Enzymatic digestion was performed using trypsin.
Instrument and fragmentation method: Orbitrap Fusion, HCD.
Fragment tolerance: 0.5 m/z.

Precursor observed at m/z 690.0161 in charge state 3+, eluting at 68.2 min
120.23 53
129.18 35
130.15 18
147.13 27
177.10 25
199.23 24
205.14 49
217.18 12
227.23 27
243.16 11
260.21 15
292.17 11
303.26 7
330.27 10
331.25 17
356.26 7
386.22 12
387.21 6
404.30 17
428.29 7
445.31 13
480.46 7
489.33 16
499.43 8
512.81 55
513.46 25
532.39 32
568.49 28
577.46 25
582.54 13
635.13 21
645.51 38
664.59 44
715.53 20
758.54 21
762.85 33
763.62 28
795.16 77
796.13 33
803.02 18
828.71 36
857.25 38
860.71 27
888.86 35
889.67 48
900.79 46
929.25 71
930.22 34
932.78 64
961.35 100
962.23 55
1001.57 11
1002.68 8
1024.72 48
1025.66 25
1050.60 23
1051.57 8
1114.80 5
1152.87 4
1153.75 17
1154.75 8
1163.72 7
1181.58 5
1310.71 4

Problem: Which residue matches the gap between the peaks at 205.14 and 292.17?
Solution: The spacing of 87.03 matches serine (S), whose residue mass is 87.03.

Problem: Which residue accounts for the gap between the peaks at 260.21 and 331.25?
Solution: The observed gap, 71.04, agrees with the residue mass of alanine (A), 71.04.

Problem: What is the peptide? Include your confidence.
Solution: FGSGMNM(ox)GRINEILSNALK
Certainty: 85%
Not ruled out: FGSGM(ox)NMGRINEILSNALK (10%)
The site of the modification is ambiguous.

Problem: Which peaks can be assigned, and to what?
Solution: 961.35 is y_18²⁺ or b_18²⁺; 795.16 is y_14²⁺; 932.78 is y_17²⁺; 120.23 is Imm-F; 205.14 is b_2; 664.59 is y_12²⁺; 645.51 is y_6; 129.18 is y_1-H2O; 888.86 is y_16²⁺; 532.39 is y_5; 147.13 is y_1; 860.71 is y_15²⁺ or b_16-H2O²⁺; 177.10 is a_2; 758.54 is y_7; 331.25 is y_3; 260.21 is y_2; 582.54 is b_11-H2O²⁺; 445.31 is y_4; 243.16 is y_2-NH3; 292.17 is b_3; 1001.57 is y_9; 1002.68 is y_9+i; 428.29 is y_4-NH3; 480.46 is b_5; 1163.72 is b_11-H2O; 1181.58 is b_11; 1114.80 is y_10; 1310.71 is b_12

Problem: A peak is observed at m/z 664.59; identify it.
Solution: m/z 664.59 is due to y_12²⁺, that is, the last 12 residues (GRINEILSNALK), charge 2+.

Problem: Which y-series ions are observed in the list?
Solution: y1, y2, y3, y4, y5, y6, y7, y9, y10, y12, y14, y16 and y17.